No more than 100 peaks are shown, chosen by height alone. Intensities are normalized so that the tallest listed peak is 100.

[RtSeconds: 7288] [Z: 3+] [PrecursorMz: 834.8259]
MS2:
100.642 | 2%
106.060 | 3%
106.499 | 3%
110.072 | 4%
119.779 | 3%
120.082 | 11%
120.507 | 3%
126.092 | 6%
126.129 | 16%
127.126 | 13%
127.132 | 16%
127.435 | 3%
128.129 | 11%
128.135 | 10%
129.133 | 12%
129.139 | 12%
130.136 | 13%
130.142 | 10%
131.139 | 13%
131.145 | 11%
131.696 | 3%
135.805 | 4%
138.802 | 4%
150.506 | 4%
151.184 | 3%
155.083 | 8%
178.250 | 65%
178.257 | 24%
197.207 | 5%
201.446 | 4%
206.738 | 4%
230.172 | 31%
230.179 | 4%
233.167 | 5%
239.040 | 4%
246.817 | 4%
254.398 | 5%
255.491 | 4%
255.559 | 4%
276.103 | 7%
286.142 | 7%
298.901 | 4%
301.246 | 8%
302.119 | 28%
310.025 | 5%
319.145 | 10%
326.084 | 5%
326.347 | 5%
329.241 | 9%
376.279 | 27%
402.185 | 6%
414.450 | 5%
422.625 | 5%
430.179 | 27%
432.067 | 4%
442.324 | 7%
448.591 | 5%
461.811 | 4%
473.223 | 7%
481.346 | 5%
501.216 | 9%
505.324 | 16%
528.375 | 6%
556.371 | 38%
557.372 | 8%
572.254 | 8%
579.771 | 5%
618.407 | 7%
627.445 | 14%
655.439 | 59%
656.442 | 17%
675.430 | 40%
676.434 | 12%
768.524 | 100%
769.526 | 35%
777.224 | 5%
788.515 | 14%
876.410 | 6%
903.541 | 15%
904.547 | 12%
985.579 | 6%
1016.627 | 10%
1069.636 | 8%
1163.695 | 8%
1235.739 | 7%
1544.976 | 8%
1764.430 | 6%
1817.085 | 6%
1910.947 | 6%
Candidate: [TMT6plex]-VINVLPGM[Oxidation]QAAFIDIGLEK[TMT6plex] - confident, 99%
Modifications: a TMT 6/10/11-plex tag on the N-terminus, oxidation on M8 and a TMT 6/10/11-plex tag on K19
Formula: C109[13C]8H194N24[15N]2O31S
Backbone bonds with an ion: 14 of 18
From protein: Ribonuclease, Rne/Rng family (Dhaf_4339, B8FUS4)
Protein positions: 45-63
Species: Desulfitobacterium hafniense
Precursor neutral mass: 2501.456 Da
Fragment assignments: 768.524 [b5], 655.439 [b4], 675.430 [y4], 556.371 [b3], 769.526 [b5 M+1], 230.172 [cleaved tag], 302.119 [PGM[Oxidation] internal], 376.279 [y1], 430.179 [PGM[Oxidation]Q internal], 656.442 [b4 M+1], 505.324 [y2], 126.129 [reporter ion], 127.132 [reporter ion], 903.541 [y6], 627.445 [a4], 788.515 [y5], 131.139 [reporter ion], 130.136 [reporter ion], 127.126 [reporter ion], 129.139 [reporter ion], 676.434 [y4 M+1], 129.133 [reporter ion], 904.547 [y6 M+1], 128.129 [reporter ion], 120.082 [immonium F], 131.145 [reporter ion], 128.135 [reporter ion], 130.142 [reporter ion], 1016.627 [y7], 501.216 [PGM[Oxidation]QA internal], 329.241 [b1], 301.246 [a1], 1163.695 [y8], 572.254 [PGM[Oxidation]QAA internal], 1069.636 [b8], 557.372 [b3 M+1], 155.083 [PG internal], 618.407 [y3], 442.324 [b2], 276.103 [M[Oxidation]Q internal], 286.142 [DIG internal], 528.375 [a3]

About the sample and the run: The sample was obtained from Desulfitobacterium hafniense DCB-2. Experimental condition: strain: DCB-2; material: cells; extract: OFF-Gel peptide fraction; fraction: 02. The digestion used trypsin. Fragmentation: HCD; instrument: Orbitrap Fusion Lumos.